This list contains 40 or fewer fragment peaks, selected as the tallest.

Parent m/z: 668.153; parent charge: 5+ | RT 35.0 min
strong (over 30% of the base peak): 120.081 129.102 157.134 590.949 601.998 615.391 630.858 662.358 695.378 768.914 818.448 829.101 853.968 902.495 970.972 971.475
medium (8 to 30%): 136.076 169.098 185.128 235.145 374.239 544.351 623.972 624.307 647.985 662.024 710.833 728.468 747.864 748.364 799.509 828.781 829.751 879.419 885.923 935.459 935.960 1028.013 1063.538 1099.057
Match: VYNLDGSEKGDIELPAVFEAEYRPDLIKR (confidence 0.90)
Mods: none; Chemical formula: C150H234N38O48; Intensity explained: 37%; Bond coverage: 7 of 28; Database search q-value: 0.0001; Source protein: Large ribosomal subunit protein uL4 (rpl4, P60846); Order taken from the database: V1-E13, A20-R29
Fragment ions: y10(2+) 630.858; y11(2+) 695.378; y12(2+) 768.914; y13(2+) 818.448; y14(2+) 853.968; y15(2+) 902.495; y15(3+) 601.998; b13(2+) 710.833; a2 235.145; F immonium 120.081; Y immonium 136.076

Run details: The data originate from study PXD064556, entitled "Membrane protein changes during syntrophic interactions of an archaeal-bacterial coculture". The study's record names Nitratidesulfovibrio vulgaris str. Hildenborough and Methanococcus maripaludis S2. Conditions of this sample: treatment: monoculture; material: whole cells; medium: CCMA medium, anaerobic, 37 °C; time: stationary phase. Digestion enzyme: trypsin. Instrument and fragmentation method: Orbitrap Exploris 480, HCD.